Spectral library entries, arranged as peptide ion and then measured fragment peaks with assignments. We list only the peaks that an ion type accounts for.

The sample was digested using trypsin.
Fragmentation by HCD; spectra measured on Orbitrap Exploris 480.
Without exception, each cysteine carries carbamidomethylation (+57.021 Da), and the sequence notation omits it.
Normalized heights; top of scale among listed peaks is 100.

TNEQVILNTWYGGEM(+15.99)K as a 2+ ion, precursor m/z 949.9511
<129.102, 16> = y1-H2O
<147.112, 15> = y1
<216.097, 67> = b2
<228.134, 11> = int. QV
<240.098, 11> = int. EQ-H2O
<244.093, 12> = int. NE
<258.108, 25> = int. EQ
<294.148, 15> = y2
<328.112, 13> = b3-NH3
<345.139, 51> = b3
<357.176, 17> = int. EQV
<372.148, 14> = int. NEQ
<456.170, 24> = b4-NH3
<473.195, 66> = b4
<480.210, 11> = y4
<537.232, 63> = y5
<544.275, 18> = a5
<554.254, 17> = b5-H2O
<555.242, 31> = b5-NH3
<572.267, 73> = b5
<636.297, 12> = y6-CH4SO
<667.341, 11> = b6-H2O
<668.328, 18> = b6-NH3
<685.349, 29> = b6
<700.293, 43> = y6
<781.410, 12> = b7-NH3
<798.436, 11> = b7
<822.378, 11> = y7-CH4SO
<886.369, 33> = y7
<923.423, 11> = y8-CH4SO
<941.443, 19> = p-NH3^2+
<987.421, 29> = y8
<1037.465, 29> = y9-CH4SO
<1084.440, 13> = y9-NH3
<1101.461, 76> = y9
<1150.553, 31> = y10-CH4SO
<1196.547, 12> = y10-H2O
<1197.532, 13> = y10-NH3
<1214.549, 100> = y10
<1263.635, 36> = y11-CH4SO
<1327.632, 98> = y11
<1362.705, 14> = y12-CH4SO
<1426.705, 39> = y12
Match probability: 0.99

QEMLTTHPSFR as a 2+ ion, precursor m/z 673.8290
<101.071, 8> = a1
<104.053, 13> = imm(M)
<110.071, 10> = imm(H)
<175.119, 10> = y1
<185.092, 3> = int. PS
<230.113, 17> = a2
<240.097, 14> = b2-H2O
<241.079, 6> = b2-NH3
<258.108, 27> = b2
<322.168, 4> = y5^2+
<371.137, 10> = b3-H2O
<372.122, 13> = b3-NH3
<389.148, 18> = b3
<409.219, 4> = y3
<423.216, 7> = y7^2+
<479.758, 7> = y8^2+
<484.221, 6> = b4-H2O
<485.206, 5> = b4-NH3
<489.247, 4> = y4-NH3
<502.231, 4> = b4
<506.271, 73> = y4
<545.278, 12> = y9^2+
<586.252, 5> = b5-NH3
<609.800, 3> = y10^2+
<643.329, 32> = y5
<664.823, 75> = p-H2O^2+
<665.319, 100> = p-NH3^2+
<686.314, 3> = b6-H2O
<744.378, 38> = y6
<823.373, 5> = b7-H2O
<824.362, 6> = b7-NH3
<828.404, 3> = y7-NH3
<841.385, 4> = b7
<845.424, 65> = y7
<958.509, 33> = y8
<1089.549, 42> = y9
<1218.595, 6> = y10
Match probability: 0.99

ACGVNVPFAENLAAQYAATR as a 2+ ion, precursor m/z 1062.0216
<175.118, 2> = y1
<186.123, 2> = int. VN-CO
<214.118, 3> = int. VN
<232.074, 6> = b2
<271.139, 4> = int. GVN
<276.166, 2> = y2
<289.096, 9> = b3
<317.127, 3> = int. CGV
<347.203, 3> = y3
<360.169, 7> = a4
<370.207, 4> = int. GVNV
<388.164, 7> = b4
<418.240, 3> = y4
<431.170, 3> = int. CGVN
<474.211, 1> = a5
<485.179, 10> = b5-NH3
<502.205, 11> = b5
<573.280, 10> = a6
<581.303, 4> = y5
<583.263, 2> = b6-H2O
<584.249, 11> = b6-NH3
<601.275, 29> = b6
<672.331, 2> = int. PFAENL
<709.361, 4> = y6
<761.884, 8> = y14^2+
<780.398, 6> = y7
<811.420, 2> = y15^2+
<845.395, 1> = b8
<851.435, 7> = y8
<916.430, 1> = b9
<964.519, 3> = y9
<1078.562, 6> = y10
<1207.605, 7> = y11
<1278.641, 6> = y12
<1425.713, 4> = y13
<1504.750, 1> = y14-H2O
<1505.742, 3> = y14-NH3
<1522.762, 100> = y14
<1621.834, 4> = y15
<1735.886, 6> = y16
Match probability: 0.99

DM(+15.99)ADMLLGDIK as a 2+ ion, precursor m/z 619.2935
<104.053, 17> = imm(M)
<129.102, 44> = y1-H2O
<130.086, 27> = y1-NH3
<147.113, 69> = y1
<199.071, 25> = b2-CH4SO
<260.196, 100> = y2
<263.069, 64> = b2
<318.110, 16> = int. ADM
<334.105, 28> = b3
<357.215, 9> = y3-H2O
<375.226, 13> = y3
<432.240, 70> = y4
<449.135, 16> = b4
<545.330, 67> = y5
<580.173, 8> = b5
<587.295, 30> = p-CH4SO^2+
<629.261, 9> = b6-CH4SO
<658.415, 50> = y6
<789.453, 25> = y7
<904.480, 45> = y8
<975.517, 76> = y9
Match probability: 0.98